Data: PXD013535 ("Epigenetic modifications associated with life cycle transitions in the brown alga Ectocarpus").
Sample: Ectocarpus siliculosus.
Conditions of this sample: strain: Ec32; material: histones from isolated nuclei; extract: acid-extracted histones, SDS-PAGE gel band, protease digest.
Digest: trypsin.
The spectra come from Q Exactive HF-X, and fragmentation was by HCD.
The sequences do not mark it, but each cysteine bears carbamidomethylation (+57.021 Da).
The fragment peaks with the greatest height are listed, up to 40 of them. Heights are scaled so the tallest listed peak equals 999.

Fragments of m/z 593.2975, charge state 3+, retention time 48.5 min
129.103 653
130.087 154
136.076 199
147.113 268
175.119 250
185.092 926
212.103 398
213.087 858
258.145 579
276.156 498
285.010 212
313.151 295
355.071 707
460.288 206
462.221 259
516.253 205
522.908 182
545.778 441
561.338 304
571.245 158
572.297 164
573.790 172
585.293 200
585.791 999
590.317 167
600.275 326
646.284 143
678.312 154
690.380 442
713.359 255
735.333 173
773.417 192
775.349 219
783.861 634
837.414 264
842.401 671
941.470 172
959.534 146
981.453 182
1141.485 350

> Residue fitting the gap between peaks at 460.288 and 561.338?
Delta = 101.050; match: threonine (T) (residue mass 101.048).

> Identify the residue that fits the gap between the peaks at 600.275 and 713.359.
The residue mass of leucine or isoleucine (L/I) is 113.084, which matches the gap of 113.084.

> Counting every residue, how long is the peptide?
It has 15 residues.

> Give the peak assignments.
m/z 175.119: y(1)
m/z 460.288: y(4)
m/z 561.338: y(5)
m/z 690.380: y(6)
m/z 837.414: y(7)
m/z 600.275: b(5)
m/z 713.359: b(6)
m/z 842.401: b(7)
m/z 941.470: b(8)
m/z 773.417: y(7)-CH4SO

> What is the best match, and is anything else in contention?
DRQAELEVM(ox)ETALTR
Match probability: 0.99

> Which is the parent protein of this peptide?
Cellulose synthase (UDP-forming), family GT2 (Esi_0004_0105, D8LMC3), residues 524 to 538.